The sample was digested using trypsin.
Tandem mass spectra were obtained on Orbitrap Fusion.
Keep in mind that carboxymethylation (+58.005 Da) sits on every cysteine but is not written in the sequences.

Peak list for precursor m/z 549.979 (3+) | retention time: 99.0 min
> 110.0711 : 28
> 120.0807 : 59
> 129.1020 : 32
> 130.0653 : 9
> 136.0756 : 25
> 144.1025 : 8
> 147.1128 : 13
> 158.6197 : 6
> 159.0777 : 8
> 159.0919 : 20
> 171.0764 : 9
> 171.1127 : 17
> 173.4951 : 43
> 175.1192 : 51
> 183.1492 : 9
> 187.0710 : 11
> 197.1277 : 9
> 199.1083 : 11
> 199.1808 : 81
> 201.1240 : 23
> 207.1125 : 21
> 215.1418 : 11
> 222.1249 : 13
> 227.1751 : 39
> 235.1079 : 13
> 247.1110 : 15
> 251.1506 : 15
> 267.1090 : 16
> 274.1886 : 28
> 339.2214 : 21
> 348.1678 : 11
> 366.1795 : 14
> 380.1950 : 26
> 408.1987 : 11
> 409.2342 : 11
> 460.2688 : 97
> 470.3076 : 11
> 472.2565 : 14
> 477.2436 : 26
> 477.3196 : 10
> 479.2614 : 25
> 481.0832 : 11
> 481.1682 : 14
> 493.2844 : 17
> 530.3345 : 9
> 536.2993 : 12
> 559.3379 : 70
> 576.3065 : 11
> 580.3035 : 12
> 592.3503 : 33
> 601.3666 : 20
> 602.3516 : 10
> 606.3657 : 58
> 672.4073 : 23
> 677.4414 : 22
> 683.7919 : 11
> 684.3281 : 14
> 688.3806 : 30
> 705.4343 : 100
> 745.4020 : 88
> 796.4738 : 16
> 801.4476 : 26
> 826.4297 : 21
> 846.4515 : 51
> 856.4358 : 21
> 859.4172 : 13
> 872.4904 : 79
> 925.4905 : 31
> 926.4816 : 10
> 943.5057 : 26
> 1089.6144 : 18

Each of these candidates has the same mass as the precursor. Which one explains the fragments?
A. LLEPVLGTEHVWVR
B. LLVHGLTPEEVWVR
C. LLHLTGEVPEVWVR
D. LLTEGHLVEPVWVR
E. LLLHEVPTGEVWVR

Candidate E. Number of matched b and y ions: 7 for A, 7 for B, 8 for C, 6 for D and 13 for E.

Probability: 99%
Fragment ions:
110.0711,Imm-H
159.0777,int. TG
159.0919,Imm-W
171.1127,int. PT-CO
175.1192,y1
187.0710,int. GE
197.1277,int. VP
199.1083,int. PT
199.1808,a2
222.1249,y3-NH3++
227.1751,b2
251.1506,int. LH
267.1090,int. HE
274.1886,y2
348.1678,int. HEV-H2O
366.1795,int. HEV
380.1950,int. LHE
460.2688,y3
472.2565,y8++
477.3196,b4
479.2614,int. LHEV
536.2993,b10-H2O++
559.3379,y4
606.3657,b5
677.4414,a6
688.3806,y5
705.4343,b6
745.4020,y6
846.4515,y7
925.4905,y8-H2O
926.4816,y8-NH3
943.5057,y8